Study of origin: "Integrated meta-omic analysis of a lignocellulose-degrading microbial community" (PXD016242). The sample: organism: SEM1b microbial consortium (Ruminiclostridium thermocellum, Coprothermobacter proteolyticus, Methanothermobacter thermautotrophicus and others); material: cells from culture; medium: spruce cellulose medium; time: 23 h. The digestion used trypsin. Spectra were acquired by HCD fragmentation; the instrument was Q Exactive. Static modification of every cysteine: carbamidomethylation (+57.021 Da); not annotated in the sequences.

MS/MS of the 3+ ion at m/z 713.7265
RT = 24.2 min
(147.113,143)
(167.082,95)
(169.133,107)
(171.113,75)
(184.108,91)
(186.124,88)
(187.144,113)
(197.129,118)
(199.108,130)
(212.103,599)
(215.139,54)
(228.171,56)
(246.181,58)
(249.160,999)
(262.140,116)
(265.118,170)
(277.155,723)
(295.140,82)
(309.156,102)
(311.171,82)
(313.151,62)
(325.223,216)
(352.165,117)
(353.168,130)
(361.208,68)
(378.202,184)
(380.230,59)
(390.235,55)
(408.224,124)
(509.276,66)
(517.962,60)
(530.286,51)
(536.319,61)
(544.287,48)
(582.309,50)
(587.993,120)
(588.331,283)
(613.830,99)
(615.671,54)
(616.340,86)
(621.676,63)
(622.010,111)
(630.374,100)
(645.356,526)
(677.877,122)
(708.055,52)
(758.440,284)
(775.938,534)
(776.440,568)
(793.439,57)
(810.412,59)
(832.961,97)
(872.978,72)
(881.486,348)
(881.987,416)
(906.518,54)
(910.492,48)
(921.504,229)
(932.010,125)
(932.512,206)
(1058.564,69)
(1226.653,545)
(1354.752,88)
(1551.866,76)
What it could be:
1. IYTPNPVKPAHYIGPTGSVK - confident, 99%
Mods: none
Chemical formula: C100H155N25O27
Precursor error: +2.4 ppm
Share of listed intensity explained: 86%
Bonds covered: 14 of 19
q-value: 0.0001
Protein's organism: Acetivibrio thermocellus
Measured neutral mass: 2138.158 Da
Explained peaks:
- 249.160: a2
- 277.155: b2
- 212.103: int(PN)
- 776.440: y15++ iso1
- 1226.653: y12
- 775.938: y15++
- 645.356: y7
- 881.987: y17++ iso1
- 881.486: y17++
- 758.440: y8
- 588.331: y6
- 921.504: y9
- 325.223: int(PVK)
- 932.512: y18++ iso1
- 378.202: b3
- 265.118: int(YT)
- 147.113: y1
- 199.108: int(TP)
- 932.010: y18++
- 408.224: int(PNPV)
- 677.877: y13++
- 587.993: y17+++
- 197.129: int(PV)
- 622.010: y18+++ iso1
- 169.133: int(PV-CO)
- 309.156: int(PNP)
- 630.374: int(PVKPAH)
- 613.830: y12++
- 832.961: y16++
- 184.108: int(PN-CO)
- 1354.752: y13
- 295.140: int(TPN-H2O)
- 311.171: int(NPV)
- 171.113: int(IG)
- 872.978: y17-NH3++
- 1058.564: y10
- 621.676: y18+++
- 313.151: int(TPN)
- 536.319: int(PNPVK)
- 246.181: y2
- 228.171: y2-H2O
- 390.235: y4
- 708.055: precursor-NH3+++